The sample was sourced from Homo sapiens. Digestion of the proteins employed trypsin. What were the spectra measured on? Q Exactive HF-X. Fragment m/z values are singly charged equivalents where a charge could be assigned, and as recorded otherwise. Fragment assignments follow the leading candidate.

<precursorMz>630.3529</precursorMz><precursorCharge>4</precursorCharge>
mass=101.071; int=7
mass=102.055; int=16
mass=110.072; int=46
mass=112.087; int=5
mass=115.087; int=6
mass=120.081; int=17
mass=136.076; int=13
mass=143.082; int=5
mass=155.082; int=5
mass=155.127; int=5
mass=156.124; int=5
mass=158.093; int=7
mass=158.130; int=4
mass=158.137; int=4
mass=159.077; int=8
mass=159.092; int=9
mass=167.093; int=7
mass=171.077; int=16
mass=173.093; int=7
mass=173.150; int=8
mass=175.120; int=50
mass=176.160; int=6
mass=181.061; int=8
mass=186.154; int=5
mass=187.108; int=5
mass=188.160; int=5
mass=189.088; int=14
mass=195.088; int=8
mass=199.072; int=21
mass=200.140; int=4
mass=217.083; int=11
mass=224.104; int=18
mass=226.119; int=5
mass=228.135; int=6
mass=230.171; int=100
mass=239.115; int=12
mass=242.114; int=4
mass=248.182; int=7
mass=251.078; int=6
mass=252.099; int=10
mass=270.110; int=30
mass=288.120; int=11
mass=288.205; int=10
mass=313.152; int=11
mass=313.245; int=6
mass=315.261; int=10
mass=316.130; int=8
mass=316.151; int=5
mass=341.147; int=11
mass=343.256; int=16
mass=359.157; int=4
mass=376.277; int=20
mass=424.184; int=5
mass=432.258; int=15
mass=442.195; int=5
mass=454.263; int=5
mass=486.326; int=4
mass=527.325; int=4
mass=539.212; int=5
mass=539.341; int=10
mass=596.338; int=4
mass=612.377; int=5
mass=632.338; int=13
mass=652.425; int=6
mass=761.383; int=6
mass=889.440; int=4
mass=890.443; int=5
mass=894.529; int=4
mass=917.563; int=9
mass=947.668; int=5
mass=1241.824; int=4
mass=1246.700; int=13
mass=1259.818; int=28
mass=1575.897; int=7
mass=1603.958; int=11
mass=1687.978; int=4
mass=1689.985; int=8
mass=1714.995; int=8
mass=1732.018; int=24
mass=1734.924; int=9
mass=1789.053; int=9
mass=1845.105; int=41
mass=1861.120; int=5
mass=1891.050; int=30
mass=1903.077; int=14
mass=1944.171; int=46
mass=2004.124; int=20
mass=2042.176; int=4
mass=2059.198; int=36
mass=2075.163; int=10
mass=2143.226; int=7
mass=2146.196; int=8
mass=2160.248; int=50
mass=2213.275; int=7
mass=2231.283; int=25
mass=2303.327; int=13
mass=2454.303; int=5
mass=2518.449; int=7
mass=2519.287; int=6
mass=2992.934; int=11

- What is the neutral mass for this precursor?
  The m/z less the proton mass (1.00728), all multiplied by 4, is 2517.382 Da.

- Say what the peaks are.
  101.07 → imm Q
102.06 → a1
112.09 → imm R-NH3
158.09 → y1-NH3
175.12 → y1
189.09 → a2
199.07 → b2-H2O
217.08 → b2
230.17 → whole tag
270.11 → b3-H2O
288.12 → b3
316.15 → internal TDV
341.15 → b4-H2O
359.16 → b4
432.26 → y4
442.20 → b5-H2O
632.34 → y6
761.38 → y7
889.44 → y8
1246.70 → y9
1603.96 → y10
1715.00 → y11-NH3
1732.02 → y11
1845.11 → y12
1944.17 → y13
2042.18 → y14-NH3
2059.20 → y14
2143.23 → y15-NH3
2160.25 → y15
2213.28 → y16-H2O
2231.28 → y16

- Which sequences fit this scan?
  ESAATDVLQK[TMT6plex]K[TMT6plex]QEAESAVR
Est. probability: 99%
Other candidates: none

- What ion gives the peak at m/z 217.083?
  The m/z 217.083 peak is b2, meaning the first 2 residues (ES), charge 1+.

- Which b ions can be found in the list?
  b2, b3 and b4.

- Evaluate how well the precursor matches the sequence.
  The calculated value is m/z 630.3524, and the resulting error is +0.8 ppm.

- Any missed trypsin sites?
  The count is 2, after K10 and K11.